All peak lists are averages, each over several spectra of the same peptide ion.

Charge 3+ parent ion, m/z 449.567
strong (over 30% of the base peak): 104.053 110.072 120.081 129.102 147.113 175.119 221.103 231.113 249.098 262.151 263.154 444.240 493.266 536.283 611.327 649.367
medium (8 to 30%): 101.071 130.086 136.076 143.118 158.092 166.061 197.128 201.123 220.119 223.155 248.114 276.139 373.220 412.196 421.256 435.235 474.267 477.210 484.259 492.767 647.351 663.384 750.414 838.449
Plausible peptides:
1) QFSPHSFQQLK | 99%
Modified residues: none
Calculated mass: 1345.6779 Da
Intensity explained: 39%
Bond coverage: 6 of 10
Protein: Bacterioferritin-associated ferredoxin (bfd, P0AE56)
Taxon: Escherichia coli
Order not fixed by the main ion series: Q1-F2, F7-L10
Interpreted peaks: 101.071 a1; 110.072 imm. H; 120.081 imm. F; 129.102 y1-H2O; 130.086 y1-NH3; 147.113 y1; 435.235 y7-H2O^2; 444.240 y7^2; 492.767 y8^2; 536.283 y9^2; 663.384 y5; 750.414 y6

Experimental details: The sample under study is from Escherichia coli. Fragmentation = HCD.